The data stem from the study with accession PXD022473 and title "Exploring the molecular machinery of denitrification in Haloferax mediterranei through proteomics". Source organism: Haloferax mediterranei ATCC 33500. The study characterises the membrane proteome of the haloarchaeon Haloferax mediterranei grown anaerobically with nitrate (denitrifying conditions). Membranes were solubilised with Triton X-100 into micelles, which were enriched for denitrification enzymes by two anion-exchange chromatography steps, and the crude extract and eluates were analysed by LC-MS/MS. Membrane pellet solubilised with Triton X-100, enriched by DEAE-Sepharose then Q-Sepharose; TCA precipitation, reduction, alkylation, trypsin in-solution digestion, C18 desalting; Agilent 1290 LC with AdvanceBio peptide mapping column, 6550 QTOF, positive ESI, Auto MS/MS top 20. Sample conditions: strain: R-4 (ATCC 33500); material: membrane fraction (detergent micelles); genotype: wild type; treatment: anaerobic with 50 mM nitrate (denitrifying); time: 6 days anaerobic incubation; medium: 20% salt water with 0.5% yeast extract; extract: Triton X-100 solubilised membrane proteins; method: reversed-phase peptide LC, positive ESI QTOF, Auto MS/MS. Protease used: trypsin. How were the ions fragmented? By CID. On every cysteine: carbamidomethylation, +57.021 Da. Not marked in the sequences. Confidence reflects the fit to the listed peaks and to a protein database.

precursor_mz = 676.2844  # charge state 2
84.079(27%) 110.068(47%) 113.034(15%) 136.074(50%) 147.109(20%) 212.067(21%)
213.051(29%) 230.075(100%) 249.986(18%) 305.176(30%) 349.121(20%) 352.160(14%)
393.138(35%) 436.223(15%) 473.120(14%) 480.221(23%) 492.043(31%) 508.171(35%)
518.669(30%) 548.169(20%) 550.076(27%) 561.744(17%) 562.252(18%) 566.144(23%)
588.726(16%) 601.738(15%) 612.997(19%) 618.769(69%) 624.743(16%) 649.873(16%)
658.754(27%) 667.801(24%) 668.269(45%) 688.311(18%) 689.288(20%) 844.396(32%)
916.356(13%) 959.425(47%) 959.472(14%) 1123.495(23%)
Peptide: DNYDGVHDMTGK - 99%
PTMs: none
Elemental formula: C55H82N16O22S
Calculated mass: 1350.5510 Da
Error: +2.4 ppm
Matched intensity: 59%
Backbone bonds with an ion: 7 of 11
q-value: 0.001
Source protein: Halocyanin (hcp5, I3R3N3)
Precursor neutral mass: 1350.554 Da
Termini: one end was not made by the enzyme
Residues whose order the peaks leave open: G5-V6, H7-D8, T10-K12
Fragment assignments:
84.079(27%)(immonium K-17) 110.068(47%)(immonium H) 113.034(15%)(n/a) 136.074(50%)(immonium Y) 147.109(20%)(n/a) 212.067(21%)(b2-18)
213.051(29%)(b2-17) 230.075(100%)(b2) 249.986(18%)(n/a) 305.176(30%)(y3) 349.121(20%)(n/a) 352.160(14%)(internal-VHD)
393.138(35%)(b3) 436.223(15%)(y4) 473.120(14%)(n/a) 480.221(23%)(y9(2+)) 492.043(31%)(n/a) 508.171(35%)(b4)
518.669(30%)(n/a) 548.169(20%)(b5-17) 550.076(27%)(n/a) 561.744(17%)(y10(2+)) 562.252(18%)(n/a) 566.144(23%)(n/a)
588.726(16%)(n/a) 601.738(15%)(n/a) 612.997(19%)(n/a) 618.769(69%)(y11(2+)) 624.743(16%)(n/a) 649.873(16%)(n/a)
658.754(27%)(n/a) 667.801(24%)(n/a) 668.269(45%)(n/a) 688.311(18%)(y6) 689.288(20%)(n/a) 844.396(32%)(y8)
916.356(13%)(b8) 959.425(47%)(y9) 959.472(14%)(n/a) 1123.495(23%)(n/a)